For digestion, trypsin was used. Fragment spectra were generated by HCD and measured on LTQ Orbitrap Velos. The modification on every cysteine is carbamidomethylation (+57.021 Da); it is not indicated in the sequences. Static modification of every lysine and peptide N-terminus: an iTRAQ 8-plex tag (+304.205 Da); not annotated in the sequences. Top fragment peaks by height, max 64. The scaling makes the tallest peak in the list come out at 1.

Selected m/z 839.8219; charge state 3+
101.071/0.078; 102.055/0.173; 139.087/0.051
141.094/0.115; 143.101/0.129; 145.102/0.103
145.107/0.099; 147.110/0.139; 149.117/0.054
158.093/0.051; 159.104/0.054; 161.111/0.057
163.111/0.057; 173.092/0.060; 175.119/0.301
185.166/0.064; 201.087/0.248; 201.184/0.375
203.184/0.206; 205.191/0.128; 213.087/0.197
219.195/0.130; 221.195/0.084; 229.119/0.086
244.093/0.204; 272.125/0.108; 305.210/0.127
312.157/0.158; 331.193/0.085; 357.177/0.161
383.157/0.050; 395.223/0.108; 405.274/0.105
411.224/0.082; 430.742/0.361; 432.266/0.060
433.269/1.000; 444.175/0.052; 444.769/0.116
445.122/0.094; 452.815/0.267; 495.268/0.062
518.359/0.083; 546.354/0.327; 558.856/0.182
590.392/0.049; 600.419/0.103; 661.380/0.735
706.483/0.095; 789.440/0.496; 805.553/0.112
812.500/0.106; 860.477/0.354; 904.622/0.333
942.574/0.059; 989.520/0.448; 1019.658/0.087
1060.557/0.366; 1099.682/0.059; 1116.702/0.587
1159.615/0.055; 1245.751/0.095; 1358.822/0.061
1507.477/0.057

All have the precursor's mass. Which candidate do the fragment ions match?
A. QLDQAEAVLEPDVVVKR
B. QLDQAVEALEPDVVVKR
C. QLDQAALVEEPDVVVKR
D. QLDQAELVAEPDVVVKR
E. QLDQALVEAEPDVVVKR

A - QLDQAEAVLEPDVVVKR. The matched b and y ions number 18 for A, 16 for B, 14 for C, 15 for D and 14 for E.

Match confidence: very strong
Assignments: b1 433.269, b3 661.380, y7 1116.702, b4 789.440, b6 989.520, b7 1060.557, b5 860.477, y5 904.622, b2 546.354, y1 175.119, y5 2+ 452.815, int AE 201.087, int DQ 244.093, int PD 213.087, y7 2+ 558.856, imm E 102.055, int LDQ 357.177, int PDV 312.157, tag ion 305.210, y4 805.553, int AEA 272.125, a1 405.274, y8 1245.751, y3 706.483, y6 1019.658, int LD 229.119, a2 518.359, int PDVV 411.224, imm Q 101.071, y9 1358.822, int AE-CO 173.092, y7-NH3 1099.682, b8 1159.615, int DQAE 444.175, y1-NH3 158.093, y2-NH3 590.392